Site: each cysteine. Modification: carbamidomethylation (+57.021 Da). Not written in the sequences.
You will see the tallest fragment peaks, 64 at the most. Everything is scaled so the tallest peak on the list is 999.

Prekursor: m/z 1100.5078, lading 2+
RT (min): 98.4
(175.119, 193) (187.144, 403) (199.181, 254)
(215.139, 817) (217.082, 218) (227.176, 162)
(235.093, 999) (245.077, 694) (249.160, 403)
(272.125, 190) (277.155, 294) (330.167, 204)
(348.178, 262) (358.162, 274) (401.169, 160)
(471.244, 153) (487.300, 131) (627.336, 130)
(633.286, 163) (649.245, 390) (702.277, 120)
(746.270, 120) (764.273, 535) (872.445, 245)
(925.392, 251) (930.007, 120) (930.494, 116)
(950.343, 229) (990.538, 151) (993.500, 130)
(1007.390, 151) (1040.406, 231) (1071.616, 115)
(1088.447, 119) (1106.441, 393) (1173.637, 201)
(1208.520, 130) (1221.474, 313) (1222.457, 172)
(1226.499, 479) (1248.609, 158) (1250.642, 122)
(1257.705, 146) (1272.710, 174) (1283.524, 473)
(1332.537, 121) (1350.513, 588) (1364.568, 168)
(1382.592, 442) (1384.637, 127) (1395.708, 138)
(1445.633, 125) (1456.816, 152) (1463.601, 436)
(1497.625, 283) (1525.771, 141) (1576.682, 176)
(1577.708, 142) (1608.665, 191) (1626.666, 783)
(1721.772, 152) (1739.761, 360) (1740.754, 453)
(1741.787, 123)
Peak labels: 235.093 y2 +TD | 348.178 y3 +I | 277.155 b2 +YL | 633.286 b6 | 925.392 b8 +YE | 1040.406 b9 +D | 1226.499 b10 +W | 1283.524 b11 +G | 1382.592 b12 +V | 1497.625 b13 +D | 1626.666 b14 +E | 1739.761 b15 +L | 217.082 y2-H2O | 330.167 y3-H2O | 1364.568 b12-H2O | 1608.665 b14-H2O | 249.160 a2 | 272.125 internal-GVD | 358.162 internal-DEL | 401.169 internal-GVDE | 471.244 internal-DELI | 649.245 internal-PDGSYE | 1740.754 b15 isotope
Peptide: YLPDGSYEDWGVDELIITD - 99%
Modified residues: none | Formula: C100H142N20O36 | Calculated monoisotopic mass: 2198.9896 Da | Mass error: +5.2 ppm | Matched intensity: 46% | Protein match: DNA-directed RNA polymerases I, II, and III subunit RPABC2 (POLR2F, P61218) | Taxon: Homo sapiens | Order not shown by the fragments: Y1-L2, P3-S6, Y7-E8, T18-D19

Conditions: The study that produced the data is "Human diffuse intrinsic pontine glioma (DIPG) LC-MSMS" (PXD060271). The sample was prepared from Homo sapiens. Whole cell lysates pulled down with anti-Flag affinity gel; eluates run on SDS-PAGE, Coomassie-stained, all bands excised and in-gel digested; LC-MS/MS on Q Exactive HF; proteins searched against human UniProt at 1% FDR. The peptides come from proteins digested with trypsin. Instrument: Q Exactive HF; fragmentation: HCD.